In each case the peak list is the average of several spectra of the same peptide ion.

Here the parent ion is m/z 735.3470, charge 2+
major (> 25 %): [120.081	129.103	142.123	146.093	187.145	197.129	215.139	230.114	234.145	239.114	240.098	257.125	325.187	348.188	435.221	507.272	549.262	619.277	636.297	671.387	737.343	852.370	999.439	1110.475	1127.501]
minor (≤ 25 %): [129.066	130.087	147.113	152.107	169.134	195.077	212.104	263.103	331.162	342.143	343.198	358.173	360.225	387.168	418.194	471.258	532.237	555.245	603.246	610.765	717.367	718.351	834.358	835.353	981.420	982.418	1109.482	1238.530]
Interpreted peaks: 999.44 (y_9) | 852.37 (y_8) | 737.34 (y_7) | 636.30 (y_6) | 187.15 (a_2) | 257.13 (internal QQ) | 1110.48 (y_10-NH3) | 435.22 (y_4) | 325.19 (b_3-H2O) | 197.13 (b_2-H2O) | 1127.50 (y_10) | 230.11 (internal TQ) | 549.26 (y_5) | 120.08 (F immonium) | 234.15 (y_2) | 129.10 (y_1-H2O) | 215.14 (b_2) | 348.19 (y_3) | 212.10 (internal TQ-H2O) | 358.17 (internal TQQ) | 147.11 (y_1) | 1238.53 (y_11-NH3) | 982.42 (y_9-NH3) | 834.36 (y_8-H2O) | 343.20 (b_3) | 532.24 (y_5-NH3) | 1109.48 (y_10-H2O) | 331.16 (y_3-NH3) | 555.25 (y_10-H2O^2) | 471.26 (b_4) | 981.42 (y_9-H2O) | 130.09 (y_1-NH3) | 418.19 (y_4-NH3) | 263.10 (internal FD)
Ranked matches: {"LTQQFDTSNSNSK": "confident, 99%"}
Modifications: none
Monoisotopic mass: 1468.6794 Da
Intensity explained: 69%
Residues the ladder does not order: L1-T2

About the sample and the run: Sample organism: Escherichia coli. Fragmentation used: HCD.